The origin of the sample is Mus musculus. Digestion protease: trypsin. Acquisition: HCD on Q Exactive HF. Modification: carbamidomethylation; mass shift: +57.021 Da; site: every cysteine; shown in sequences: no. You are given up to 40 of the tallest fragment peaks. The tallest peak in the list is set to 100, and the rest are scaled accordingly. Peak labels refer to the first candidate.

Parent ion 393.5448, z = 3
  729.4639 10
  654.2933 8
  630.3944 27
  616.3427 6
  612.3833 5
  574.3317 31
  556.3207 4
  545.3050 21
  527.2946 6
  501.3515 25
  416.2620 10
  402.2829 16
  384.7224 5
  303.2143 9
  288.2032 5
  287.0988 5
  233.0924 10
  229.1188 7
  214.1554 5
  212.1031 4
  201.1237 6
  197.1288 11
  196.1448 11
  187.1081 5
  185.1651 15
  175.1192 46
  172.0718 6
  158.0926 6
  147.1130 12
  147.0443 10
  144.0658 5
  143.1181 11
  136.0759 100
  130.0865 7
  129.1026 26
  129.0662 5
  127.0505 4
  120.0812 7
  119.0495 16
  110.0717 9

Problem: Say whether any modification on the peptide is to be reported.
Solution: No.

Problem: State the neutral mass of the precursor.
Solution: First m/z − 1.00728, then × 3: 1177.613 Da.

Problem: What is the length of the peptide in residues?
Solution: The peptide has 10 residues.

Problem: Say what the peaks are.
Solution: 175.1192 [y1 +R], 303.2143 [y2 +K], 402.2829 [y3 +V], 501.3515 [y4 +V], 630.3944 [y5 +E], 729.4639 [y6 +V], 158.0926 [y1-NH3], 612.3833 [y5-H2O], 172.0718 [internal NG], 201.1237 [internal VE-CO], 229.1188 [internal VE], 287.0988 [internal NGD], 136.0759 [immonium Y]

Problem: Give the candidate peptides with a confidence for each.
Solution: YNGDVEVVKR (prob. 0.99)

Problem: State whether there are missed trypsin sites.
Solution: 1 (after K9).